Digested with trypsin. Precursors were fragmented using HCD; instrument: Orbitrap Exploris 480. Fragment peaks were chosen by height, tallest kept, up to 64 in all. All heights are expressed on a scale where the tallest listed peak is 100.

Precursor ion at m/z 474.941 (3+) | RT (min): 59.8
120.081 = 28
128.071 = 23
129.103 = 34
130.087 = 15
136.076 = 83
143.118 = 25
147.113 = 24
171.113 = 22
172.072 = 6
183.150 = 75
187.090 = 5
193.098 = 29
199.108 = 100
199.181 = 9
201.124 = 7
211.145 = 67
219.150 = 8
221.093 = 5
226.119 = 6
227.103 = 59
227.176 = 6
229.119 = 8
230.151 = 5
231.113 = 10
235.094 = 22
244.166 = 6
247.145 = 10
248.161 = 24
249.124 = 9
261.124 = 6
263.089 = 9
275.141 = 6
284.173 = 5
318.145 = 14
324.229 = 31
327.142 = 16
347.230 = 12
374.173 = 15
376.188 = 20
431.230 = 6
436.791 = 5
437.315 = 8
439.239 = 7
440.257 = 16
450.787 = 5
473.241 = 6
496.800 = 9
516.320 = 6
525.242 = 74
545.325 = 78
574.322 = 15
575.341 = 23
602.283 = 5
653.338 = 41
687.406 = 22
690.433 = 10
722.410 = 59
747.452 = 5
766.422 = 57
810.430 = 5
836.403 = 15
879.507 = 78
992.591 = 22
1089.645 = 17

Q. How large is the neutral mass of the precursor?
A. 1421.801 Da, where the mass equals 3 times (m/z − 1.00728).

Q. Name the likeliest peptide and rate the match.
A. IGYPIIIKPTHGGG (99%)

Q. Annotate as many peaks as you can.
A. Imm-Y at 136.076, y9 at 879.507, y11++ at 545.325, y6 at 525.242, y8 at 766.422, y7 at 653.338, int(PII) at 324.229, a2 at 143.118, y10 at 992.591, b2 at 171.113, y11 at 1089.645, y4 at 327.142, y9++ at 440.257, int(GYP) at 318.145, y10++ at 496.800, int(PIII) at 437.315, y3-H2O at 172.072, b4 at 431.230